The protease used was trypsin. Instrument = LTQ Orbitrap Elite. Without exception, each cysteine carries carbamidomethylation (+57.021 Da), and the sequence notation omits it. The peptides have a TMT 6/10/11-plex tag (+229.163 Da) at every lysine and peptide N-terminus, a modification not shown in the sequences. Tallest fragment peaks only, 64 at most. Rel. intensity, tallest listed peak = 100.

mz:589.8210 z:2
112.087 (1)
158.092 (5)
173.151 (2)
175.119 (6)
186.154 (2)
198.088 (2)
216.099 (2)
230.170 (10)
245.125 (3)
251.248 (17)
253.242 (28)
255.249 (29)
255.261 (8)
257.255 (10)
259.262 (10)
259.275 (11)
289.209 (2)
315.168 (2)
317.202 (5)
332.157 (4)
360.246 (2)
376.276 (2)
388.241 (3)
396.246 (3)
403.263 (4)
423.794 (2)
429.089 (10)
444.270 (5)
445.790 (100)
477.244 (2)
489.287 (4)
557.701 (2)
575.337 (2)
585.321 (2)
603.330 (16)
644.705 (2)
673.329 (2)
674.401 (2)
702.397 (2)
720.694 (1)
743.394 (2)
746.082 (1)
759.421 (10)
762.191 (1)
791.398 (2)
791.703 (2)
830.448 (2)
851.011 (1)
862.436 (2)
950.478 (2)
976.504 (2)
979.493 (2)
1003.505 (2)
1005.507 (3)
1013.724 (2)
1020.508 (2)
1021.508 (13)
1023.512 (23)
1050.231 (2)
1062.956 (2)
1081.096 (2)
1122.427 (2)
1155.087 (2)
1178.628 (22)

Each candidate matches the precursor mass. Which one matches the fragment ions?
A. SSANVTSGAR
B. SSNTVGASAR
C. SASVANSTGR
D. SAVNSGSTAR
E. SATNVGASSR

Choice E (SATNVGASSR). The counts of b and y ions that match are 3 for A, 3 for B, 6 for C, 5 for D and 11 for E.

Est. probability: 99%
Explained peaks: 112.09 immonium R-NH3; 158.09 y1-NH3; 175.12 y1; 230.17 cleaved tag; 245.13 y2-NH3; 289.21 a1; 317.20 b1; 332.16 y3-NH3; 360.25 a2; 388.24 b2; 477.24 y5; 489.29 b3; 575.34 a4; 585.32 b4-H2O; 603.33 b4; 673.33 y7-NH3; 674.40 a5; 702.40 b5; 759.42 b6; 791.40 y8; 830.45 b7; 862.44 y9; 1178.63 prec